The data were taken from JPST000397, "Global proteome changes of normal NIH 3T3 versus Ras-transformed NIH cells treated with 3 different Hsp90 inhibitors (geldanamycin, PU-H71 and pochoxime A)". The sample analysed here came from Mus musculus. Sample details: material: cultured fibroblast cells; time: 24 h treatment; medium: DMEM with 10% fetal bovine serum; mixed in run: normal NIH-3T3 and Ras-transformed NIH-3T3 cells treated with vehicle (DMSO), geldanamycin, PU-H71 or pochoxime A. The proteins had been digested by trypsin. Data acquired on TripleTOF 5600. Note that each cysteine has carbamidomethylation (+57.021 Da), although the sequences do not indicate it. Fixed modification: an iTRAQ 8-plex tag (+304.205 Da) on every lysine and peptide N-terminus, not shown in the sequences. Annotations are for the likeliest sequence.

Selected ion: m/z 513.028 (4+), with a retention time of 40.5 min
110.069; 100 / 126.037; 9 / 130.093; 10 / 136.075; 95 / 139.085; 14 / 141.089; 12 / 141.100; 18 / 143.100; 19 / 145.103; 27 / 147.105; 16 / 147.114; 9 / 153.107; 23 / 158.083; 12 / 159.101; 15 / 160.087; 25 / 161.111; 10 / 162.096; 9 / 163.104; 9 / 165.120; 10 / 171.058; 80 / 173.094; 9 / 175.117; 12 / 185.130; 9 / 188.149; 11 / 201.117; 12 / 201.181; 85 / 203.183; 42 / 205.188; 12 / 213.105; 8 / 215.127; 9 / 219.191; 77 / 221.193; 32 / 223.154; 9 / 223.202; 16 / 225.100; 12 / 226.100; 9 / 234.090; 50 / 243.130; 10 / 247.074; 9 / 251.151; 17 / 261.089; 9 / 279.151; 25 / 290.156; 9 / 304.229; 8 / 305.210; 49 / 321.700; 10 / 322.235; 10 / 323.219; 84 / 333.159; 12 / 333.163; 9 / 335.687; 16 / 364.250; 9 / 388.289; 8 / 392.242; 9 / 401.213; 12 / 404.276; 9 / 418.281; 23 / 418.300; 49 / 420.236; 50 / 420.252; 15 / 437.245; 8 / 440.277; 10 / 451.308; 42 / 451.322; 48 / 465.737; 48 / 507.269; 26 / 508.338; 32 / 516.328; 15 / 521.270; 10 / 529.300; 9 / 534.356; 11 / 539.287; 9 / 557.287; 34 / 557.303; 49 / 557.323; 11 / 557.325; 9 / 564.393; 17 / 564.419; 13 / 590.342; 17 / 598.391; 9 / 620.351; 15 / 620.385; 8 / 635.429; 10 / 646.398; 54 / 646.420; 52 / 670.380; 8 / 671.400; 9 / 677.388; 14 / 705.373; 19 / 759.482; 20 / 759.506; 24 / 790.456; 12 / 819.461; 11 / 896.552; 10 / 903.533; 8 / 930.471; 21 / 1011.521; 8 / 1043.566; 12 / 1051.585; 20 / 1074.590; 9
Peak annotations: [(451.32, "y1 +K"), (508.34, "y2 +G"), (671.40, "y3 +Y"), (420.24, "b1 +D"), (557.30, "b2 +H"), (279.15, "b2²⁺"), (670.38, "b3 +I"), (401.21, "b4²⁺ +M"), (930.47, "b5 +E"), (465.74, "b5²⁺"), (1043.57, "b6 +I"), (539.29, "b2-H2O"), (392.24, "a1"), (529.30, "a2"), (110.07, "immonium H"), (136.08, "immonium Y"), (305.21, "intact tag")]
Ranking:
1. DHIMEIFSTYGK 99%
PTMs: only the fixed ones; Matched intensity: 27%; Bond coverage: 9 of 11; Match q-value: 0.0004; From protein: RNA-binding protein with serine-rich domain 1 (Rnps1, Q99M28); Protein positions: 175-186; Order not fixed by the main ion series: F7-T9